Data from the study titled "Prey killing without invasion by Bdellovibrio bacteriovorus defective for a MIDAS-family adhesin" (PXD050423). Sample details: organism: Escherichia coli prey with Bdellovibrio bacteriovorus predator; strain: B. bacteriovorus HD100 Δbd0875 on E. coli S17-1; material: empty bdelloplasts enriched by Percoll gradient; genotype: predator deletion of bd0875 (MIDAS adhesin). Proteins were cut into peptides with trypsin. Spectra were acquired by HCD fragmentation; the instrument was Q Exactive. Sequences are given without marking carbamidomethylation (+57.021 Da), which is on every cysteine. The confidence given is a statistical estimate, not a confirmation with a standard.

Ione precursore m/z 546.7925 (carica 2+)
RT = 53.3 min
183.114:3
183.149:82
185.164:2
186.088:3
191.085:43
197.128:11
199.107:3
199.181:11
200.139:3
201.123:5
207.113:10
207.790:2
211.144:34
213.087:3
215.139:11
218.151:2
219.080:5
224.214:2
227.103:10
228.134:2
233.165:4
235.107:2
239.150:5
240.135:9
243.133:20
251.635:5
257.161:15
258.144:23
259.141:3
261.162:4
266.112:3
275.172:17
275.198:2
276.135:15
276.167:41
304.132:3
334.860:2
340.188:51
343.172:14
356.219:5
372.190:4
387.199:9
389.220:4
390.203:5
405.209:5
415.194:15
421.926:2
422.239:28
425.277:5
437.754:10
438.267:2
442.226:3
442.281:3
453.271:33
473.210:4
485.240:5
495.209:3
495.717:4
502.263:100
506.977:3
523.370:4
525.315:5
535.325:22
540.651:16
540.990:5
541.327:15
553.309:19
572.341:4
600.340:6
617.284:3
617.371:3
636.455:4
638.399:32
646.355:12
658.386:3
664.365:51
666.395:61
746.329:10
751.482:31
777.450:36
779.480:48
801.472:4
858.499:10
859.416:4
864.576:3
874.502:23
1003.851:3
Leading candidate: SMPIELFQK, 99%
Formula: C50H81N11O14S; Cleavages seen: 6 of 8; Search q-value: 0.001; Measured neutral mass: 1091.570 Da; Specificity: one end was not made by the enzyme
Ion assignments: 275.172 (y2), 422.239 (y3), 535.325 (y4), 664.365 (y5), 777.450 (y6), 874.502 (y7), 437.754 (y7(2+)), 219.080 (b2), 257.161 (y2-H2O), 258.144 (y2-NH3), 405.209 (y3-NH3), 646.355 (y5-H2O), 191.085 (a2), 340.188 (int PIE), 356.219 (int IEL), 372.190 (int ELF-H2O), 389.220 (int LFQ), 390.203 (int ELF), 453.271 (int PIEL), 600.340 (int PIELF)